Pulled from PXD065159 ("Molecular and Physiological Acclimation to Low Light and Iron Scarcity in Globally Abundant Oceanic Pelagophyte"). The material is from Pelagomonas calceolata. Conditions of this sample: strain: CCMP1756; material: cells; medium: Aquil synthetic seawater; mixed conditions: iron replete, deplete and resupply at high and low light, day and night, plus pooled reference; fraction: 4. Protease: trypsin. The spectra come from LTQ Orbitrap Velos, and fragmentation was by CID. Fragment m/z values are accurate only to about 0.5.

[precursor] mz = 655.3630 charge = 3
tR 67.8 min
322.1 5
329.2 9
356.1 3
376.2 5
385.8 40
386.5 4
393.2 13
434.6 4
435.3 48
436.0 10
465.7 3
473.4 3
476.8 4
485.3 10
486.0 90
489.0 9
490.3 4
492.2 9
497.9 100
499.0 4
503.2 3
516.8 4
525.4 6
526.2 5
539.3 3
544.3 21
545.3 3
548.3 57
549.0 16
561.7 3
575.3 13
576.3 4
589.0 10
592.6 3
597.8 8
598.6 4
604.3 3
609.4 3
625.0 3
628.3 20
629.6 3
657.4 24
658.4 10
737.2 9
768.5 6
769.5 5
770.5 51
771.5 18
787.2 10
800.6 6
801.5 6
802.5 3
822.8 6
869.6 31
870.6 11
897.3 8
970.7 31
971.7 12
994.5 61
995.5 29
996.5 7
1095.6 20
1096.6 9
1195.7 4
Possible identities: {"(tmt)-AATALLVTPEEFVAM(ox)R": 0.99}
Formula: C85[13C]4H147N20[15N]O26S
Calculated monoisotopic mass: 1963.0651 Da
Error: +1.0 ppm
Intensity explained: 81%
Protein match: Annexin (PCAL00307_LOCUS8273, A0A7S4E6L5)
Residues: 294-309
Observed mass: 1963.067 Da
Labelled peaks:
322.1 5 = y2+
329.2 9 = ?
356.1 3 = ?
376.2 5 = y3-NH3+
385.8 40 = b6++
386.5 4 = ?
393.2 13 = y3+
434.6 4 = ?
435.3 48 = b7++
436.0 10 = ?
465.7 3 = ?
473.4 3 = b3+
476.8 4 = b8-H2O++
485.3 10 = ?
486.0 90 = b8++
489.0 9 = y8-H2O++
490.3 4 = ?
492.2 9 = y4+
497.9 100 = y8++
499.0 4 = ?
503.2 3 = ?
516.8 4 = ?
525.4 6 = b9-H2O++
526.2 5 = ?
539.3 3 = y9-H2O++
544.3 21 = b4+
545.3 3 = b4+ isotope
548.3 57 = y9++
549.0 16 = ?
561.7 3 = ?
575.3 13 = ?
576.3 4 = ?
589.0 10 = y10-H2O++
592.6 3 = ?
597.8 8 = y10++
598.6 4 = ?
604.3 3 = ?
609.4 3 = ?
625.0 3 = ?
628.3 20 = ?
629.6 3 = ?
657.4 24 = b5+
658.4 10 = b5+ isotope
737.2 9 = b12++
768.5 6 = y6+
769.5 5 = ?
770.5 51 = b6+
771.5 18 = b6+ isotope
787.2 10 = ?
800.6 6 = ?
801.5 6 = ?
802.5 3 = ?
822.8 6 = ?
869.6 31 = b7+
870.6 11 = b7+ isotope
897.3 8 = y7+
970.7 31 = b8+
971.7 12 = b8+ isotope
994.5 61 = y8+
995.5 29 = y8+ isotope
996.5 7 = ?
1095.6 20 = y9+
1096.6 9 = y9+ isotope
1195.7 4 = ?